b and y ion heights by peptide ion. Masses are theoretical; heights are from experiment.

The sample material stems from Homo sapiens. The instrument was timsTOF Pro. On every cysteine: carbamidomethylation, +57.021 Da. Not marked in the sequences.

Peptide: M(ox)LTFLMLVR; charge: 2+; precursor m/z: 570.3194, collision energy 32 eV
261.127 <16>[b2] 274.187 <5>[y2] 362.174 <15>[b3] 387.271 <13>[y3] 509.243 <7>[b4] 518.312 <50>[y4]
622.327 <8>[b5] 631.396 <43>[y5] 753.367 <1>[b6] 778.464 <71>[y6] 879.512 <100>[y7] 992.596 <15>[y8]

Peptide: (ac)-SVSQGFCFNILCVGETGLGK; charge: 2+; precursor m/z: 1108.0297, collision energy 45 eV
204.134 <73>[y2] 374.240 <37>[y4] 444.209 <37>[b4] 475.287 <37>[y5] 501.230 <100>[b5] 604.330 <23>[y6]
648.299 <68>[b6] 661.352 <69>[y7] 760.420 <35>[y8] 808.329 <10>[b7] 920.451 <66>[y9] 955.398 <26>[b8]
1033.535 <40>[y10] 1069.441 <56>[b9] 1182.525 <34>[b10] 1260.662 <29>[y12] 1407.730 <42>[y13]

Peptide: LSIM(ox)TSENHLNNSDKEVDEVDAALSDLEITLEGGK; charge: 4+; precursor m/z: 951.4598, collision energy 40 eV
261.156 <83>[y3] 314.207 <100>[b3] 390.198 <60>[y4] 461.243 <10>[b4] 503.282 <35>[y5] 515.237 <76>[b9++]
537.787 <14>[y10++] 562.291 <54>[b5] 581.304 <75>[y11++] 604.330 <96>[y6] 637.846 <10>[y12++] 673.364 <48>[y13++]
717.414 <85>[y7] 846.457 <91>[y8] 892.408 <26>[b8] 915.420 <60>[b16++] 959.541 <50>[y9] 964.955 <60>[b17++]
987.499 <43>[y19++] 1022.468 <48>[b18++] 1029.467 <68>[b9] 1074.568 <98>[y10] 1086.989 <31>[b19++] 1136.524 <55>[b20++]
1161.600 <39>[y11] 1194.037 <47>[b21++] 1229.556 <58>[b22++] 1265.074 <10>[b23++] 1274.684 <49>[y12] 1321.616 <44>[b24++]
1345.721 <43>[y13] 1370.637 <28>[b12] 1422.646 <32>[b26++]

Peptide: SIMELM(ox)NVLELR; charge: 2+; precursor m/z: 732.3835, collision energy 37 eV
201.123 <29>[b2] 288.203 <41>[y2] 332.164 <46>[b3] 417.246 <62>[y3] 461.206 <34>[b4] 530.330 <63>[y4]
574.291 <28>[b5] 629.398 <64>[y5] 721.326 <28>[b6] 743.441 <77>[y6] 835.369 <7>[b7] 890.476 <100>[y7]
934.437 <12>[b8] 1003.560 <69>[y8] 1132.603 <27>[y9] 1263.644 <27>[y10]

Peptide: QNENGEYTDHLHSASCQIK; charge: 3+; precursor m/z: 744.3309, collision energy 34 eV
243.109 <60>[b2] 260.197 <45>[y2] 372.151 <55>[b3] 465.727 <88>[y8++] 486.194 <49>[b4] 522.269 <58>[y9++]
548.286 <67>[y4] 590.798 <77>[y10++] 635.318 <54>[y5] 648.312 <42>[y11++] 651.273 <70>[b11++] 672.258 <20>[b6]
698.836 <57>[y12++] 706.355 <40>[y6] 780.367 <99>[y13++] 793.387 <38>[y7] 842.353 <41>[b15++] 844.888 <89>[y14++]
873.399 <100>[y15++] 922.369 <55>[b16++] 930.421 <71>[y16++] 930.446 <73>[y8] 994.942 <32>[y17++] 1043.530 <8>[y9]
1051.396 <38>[b9] 1051.964 <76>[y18++] 1301.539 <18>[b11]

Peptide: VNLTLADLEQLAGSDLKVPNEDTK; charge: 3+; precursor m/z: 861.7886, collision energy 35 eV
214.119 <70>[b2] 248.160 <82>[y2] 327.203 <100>[b3] 363.187 <34>[y3] 428.250 <59>[b4] 492.230 <10>[y4]
541.334 <33>[b5] 612.372 <41>[b6] 651.830 <70>[y12++] 687.349 <44>[y13++] 703.326 <52>[y6] 727.398 <21>[b7]
743.891 <80>[y14++] 802.394 <29>[y7] 807.920 <40>[y15++] 840.483 <49>[b8] 872.442 <74>[y16++] 928.984 <34>[y17++]
969.525 <10>[b9] 986.497 <49>[y18++] 1022.016 <63>[y19++] 1043.573 <53>[y9] 1046.568 <41>[b20++] 1078.558 <88>[y20++]
1129.082 <29>[y21++] 1185.624 <21>[y22++] 1210.668 <23>[b11] 1245.632 <51>[y11] 1373.691 <62>[y13]

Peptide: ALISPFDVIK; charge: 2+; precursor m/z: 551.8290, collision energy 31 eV
260.197 <32>[y2] 298.213 <32>[b3] 359.265 <24>[y3] 385.245 <35>[b4] 474.292 <32>[y4] 621.361 <14>[y5]
629.366 <20>[b6] 718.413 <100>[y6] 744.393 <33>[b7] 805.445 <45>[y7] 843.461 <41>[b8] 918.529 <29>[y8]